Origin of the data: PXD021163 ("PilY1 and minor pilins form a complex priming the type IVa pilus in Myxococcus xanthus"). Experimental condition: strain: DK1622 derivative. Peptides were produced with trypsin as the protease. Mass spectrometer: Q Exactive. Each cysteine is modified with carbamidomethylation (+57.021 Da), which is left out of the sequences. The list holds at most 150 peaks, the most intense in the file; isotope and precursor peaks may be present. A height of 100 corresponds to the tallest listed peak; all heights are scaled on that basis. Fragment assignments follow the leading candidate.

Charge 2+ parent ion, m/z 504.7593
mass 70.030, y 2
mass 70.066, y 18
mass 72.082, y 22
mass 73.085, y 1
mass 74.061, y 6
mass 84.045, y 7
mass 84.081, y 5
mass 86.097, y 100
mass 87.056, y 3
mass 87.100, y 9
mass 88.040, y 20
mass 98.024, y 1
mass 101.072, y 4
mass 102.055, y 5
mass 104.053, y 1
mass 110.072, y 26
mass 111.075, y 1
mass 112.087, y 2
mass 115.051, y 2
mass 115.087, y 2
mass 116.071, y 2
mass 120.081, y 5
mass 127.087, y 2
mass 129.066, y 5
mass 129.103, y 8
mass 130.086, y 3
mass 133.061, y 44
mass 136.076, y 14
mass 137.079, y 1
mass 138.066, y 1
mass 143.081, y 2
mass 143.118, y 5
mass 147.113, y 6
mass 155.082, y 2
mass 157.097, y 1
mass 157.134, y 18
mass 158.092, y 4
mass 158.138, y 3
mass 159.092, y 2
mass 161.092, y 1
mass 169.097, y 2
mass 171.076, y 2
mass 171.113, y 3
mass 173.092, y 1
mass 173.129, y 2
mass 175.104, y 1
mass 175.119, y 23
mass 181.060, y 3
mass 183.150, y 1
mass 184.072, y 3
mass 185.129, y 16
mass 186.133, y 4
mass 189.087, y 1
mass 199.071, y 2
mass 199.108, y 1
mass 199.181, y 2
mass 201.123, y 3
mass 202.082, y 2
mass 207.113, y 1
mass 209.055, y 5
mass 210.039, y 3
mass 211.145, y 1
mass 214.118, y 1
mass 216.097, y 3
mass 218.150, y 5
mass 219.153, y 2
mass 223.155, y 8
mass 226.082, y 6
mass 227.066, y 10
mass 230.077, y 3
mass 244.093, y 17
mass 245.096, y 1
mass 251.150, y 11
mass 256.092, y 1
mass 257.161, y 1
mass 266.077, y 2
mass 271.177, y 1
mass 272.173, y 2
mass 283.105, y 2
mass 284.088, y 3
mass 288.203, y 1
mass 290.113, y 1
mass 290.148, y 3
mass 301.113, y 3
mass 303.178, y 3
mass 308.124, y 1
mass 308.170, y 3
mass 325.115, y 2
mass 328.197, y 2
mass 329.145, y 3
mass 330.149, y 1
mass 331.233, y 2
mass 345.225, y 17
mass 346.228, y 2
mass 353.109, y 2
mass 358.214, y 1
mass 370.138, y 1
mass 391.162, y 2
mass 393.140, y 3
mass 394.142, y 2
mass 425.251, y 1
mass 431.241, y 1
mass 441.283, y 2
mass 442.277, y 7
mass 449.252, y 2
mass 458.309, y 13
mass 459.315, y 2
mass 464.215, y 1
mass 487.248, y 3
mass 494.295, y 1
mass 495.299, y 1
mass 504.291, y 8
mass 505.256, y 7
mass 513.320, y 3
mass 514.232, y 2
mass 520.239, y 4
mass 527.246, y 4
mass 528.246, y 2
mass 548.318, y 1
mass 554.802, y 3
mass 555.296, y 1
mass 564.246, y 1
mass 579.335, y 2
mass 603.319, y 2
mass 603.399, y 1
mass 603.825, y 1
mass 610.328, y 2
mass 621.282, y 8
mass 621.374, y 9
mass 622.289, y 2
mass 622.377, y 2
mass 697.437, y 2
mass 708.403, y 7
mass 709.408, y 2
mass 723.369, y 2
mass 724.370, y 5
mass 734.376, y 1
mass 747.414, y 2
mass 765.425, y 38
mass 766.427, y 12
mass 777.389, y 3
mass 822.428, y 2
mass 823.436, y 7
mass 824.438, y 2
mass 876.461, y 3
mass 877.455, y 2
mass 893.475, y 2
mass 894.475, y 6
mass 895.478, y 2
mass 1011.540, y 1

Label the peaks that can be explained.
{"175.119": "y1", "288.203": "y2", "345.225": "y3", "458.309": "y4", "621.374": "y5", "708.403": "y6", "765.425": "y7", "244.093": "b2", "301.113": "b3", "158.092": "y1-NH3", "271.177": "y2-NH3", "328.197": "y3-NH3", "441.283": "y4-NH3", "747.414": "y7-H2O", "876.461": "y8-NH3", "226.082": "b2-H2O", "227.066": "b2-NH3", "283.105": "b3-H2O", "284.088": "b3-NH3", "370.138": "b4-H2O", "88.040": "a1", "216.097": "a2", "143.118": "internal LG-CO", "171.113": "internal LG", "290.113": "internal GSY-H2O", "308.124": "internal GSY", "84.045": "immonium Q-NH3", "86.097": "immonium L/I", "101.072": "immonium Q", "112.087": "immonium R-NH3", "136.076": "immonium Y", "87.100": "immonium L/I isotope", "137.079": "immonium Y isotope", "245.096": "b2 isotope", "346.228": "y3 isotope", "459.315": "y4 isotope", "622.377": "y5 isotope", "709.408": "y6 isotope", "766.427": "y7 isotope"}

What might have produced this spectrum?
{"DQGSYLGLR": "firm"}
Apparently also in the isolation window: IAVNDYIAK, 2+, precursor 503.78. Ions: y1 147.113, b2 185.129, y2 218.150, y3 331.233, y4 494.295, y6 723.369, y8 893.475